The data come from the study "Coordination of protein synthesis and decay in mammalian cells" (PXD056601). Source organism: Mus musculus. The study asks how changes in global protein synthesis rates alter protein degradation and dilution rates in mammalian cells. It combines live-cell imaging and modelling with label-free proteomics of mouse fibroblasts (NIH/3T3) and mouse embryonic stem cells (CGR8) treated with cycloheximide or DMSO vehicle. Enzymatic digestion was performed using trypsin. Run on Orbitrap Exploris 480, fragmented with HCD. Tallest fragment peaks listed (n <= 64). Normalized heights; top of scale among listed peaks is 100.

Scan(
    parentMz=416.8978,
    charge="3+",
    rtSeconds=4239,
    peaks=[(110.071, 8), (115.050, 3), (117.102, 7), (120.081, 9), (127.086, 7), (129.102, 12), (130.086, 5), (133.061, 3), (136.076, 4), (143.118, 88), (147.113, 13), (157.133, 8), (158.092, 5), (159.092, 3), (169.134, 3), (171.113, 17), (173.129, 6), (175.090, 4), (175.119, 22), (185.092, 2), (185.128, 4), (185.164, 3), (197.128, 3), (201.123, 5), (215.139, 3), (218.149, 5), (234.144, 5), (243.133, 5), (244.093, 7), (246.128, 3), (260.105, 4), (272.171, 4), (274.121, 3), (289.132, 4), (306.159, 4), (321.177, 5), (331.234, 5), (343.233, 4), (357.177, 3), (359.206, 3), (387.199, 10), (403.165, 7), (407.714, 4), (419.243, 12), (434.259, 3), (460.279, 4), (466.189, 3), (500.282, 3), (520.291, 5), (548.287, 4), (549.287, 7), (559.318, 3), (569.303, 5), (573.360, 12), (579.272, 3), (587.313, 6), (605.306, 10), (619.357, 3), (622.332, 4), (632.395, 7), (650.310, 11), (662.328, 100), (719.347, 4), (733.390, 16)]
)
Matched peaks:
147.113 y1 +K
234.144 y2 +S
321.177 y3 +S
434.259 y4 +I
549.287 y5 +D
387.199 b3 +RTE
500.282 b4 +I
587.313 b5 +S
129.102 y1-H2O
130.086 y1-NH3
569.303 b5-H2O
359.206 a3
559.318 a5
Best match: RTEISIDISSK (prob. 90%)
Modified residues: none
Calculated monoisotopic mass: 1247.6721 Da
Precursor mass error: -0.4 ppm
Backbone bonds with an ion: 8 of 10
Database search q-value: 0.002
Source protein: Septin-9 (Septin9, Q80UG5)
Precursor neutral mass: 1247.672 Da
Order taken from the database: R1-E3